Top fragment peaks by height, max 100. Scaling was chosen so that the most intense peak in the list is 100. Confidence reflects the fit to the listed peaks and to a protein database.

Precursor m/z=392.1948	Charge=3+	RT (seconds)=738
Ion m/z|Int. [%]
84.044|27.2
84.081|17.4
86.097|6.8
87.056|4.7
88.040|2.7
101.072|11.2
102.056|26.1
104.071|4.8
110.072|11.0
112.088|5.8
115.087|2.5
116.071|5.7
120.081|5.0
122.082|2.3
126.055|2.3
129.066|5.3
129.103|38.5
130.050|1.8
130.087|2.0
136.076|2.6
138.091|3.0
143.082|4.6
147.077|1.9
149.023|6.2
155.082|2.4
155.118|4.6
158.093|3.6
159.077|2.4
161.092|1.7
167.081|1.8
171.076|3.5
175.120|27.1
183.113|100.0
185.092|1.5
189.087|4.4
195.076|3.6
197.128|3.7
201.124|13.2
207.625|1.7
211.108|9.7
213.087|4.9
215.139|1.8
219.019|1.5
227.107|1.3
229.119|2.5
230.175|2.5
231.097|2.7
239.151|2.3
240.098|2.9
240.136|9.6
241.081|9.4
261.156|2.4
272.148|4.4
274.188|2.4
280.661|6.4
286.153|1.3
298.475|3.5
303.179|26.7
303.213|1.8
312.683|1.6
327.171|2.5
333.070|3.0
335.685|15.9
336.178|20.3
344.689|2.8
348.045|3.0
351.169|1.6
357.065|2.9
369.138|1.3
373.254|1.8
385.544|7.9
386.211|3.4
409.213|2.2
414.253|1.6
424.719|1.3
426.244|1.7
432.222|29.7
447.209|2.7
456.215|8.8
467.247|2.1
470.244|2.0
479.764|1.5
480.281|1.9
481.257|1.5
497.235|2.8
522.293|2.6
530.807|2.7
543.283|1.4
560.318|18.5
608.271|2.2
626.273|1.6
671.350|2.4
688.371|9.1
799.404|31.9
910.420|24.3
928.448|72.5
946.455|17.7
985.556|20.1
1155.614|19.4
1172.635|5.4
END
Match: EVEEQKEQR [very high]
Formula: C47H79N15O20
Calculated mass: 1173.5626 Da
Precursor error: -0.0 ppm
Cleavages seen: 7 of 8
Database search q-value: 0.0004
Protein: Colorectal mutant cancer protein (MCC, P23508)
Taxon: Homo sapiens
Neutral mass: 1173.563 Da
Ions assigned: 84.044 = imm E-H2O, 84.081 = imm K-NH3, 101.072 = imm Q, 102.056 = a1, 112.088 = imm R-NH3, 158.093 = y1-NH3, 175.120 = y1, 201.124 = a2, 211.108 = b2-H2O, 229.119 = b2, 272.148 = y4-NH3 2+, 280.661 = y4 2+, 286.153 = y2-NH3, 303.179 = y2, 335.685 = y5-H2O 2+, 336.178 = y5-NH3 2+, 344.689 = y5 2+, 409.213 = y6 2+, 432.222 = y3, 543.283 = y4-NH3, 560.318 = y4, 671.350 = y5-NH3, 688.371 = y5, 799.404 = y6-H2O, 928.448 = y7-H2O, 946.455 = y7

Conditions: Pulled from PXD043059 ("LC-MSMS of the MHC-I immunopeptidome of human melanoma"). organism=Homo sapiens. The sample: extract: MHC class I immunoprecipitated peptides. The samples were not digested with a protease. Recorded on orbitrap.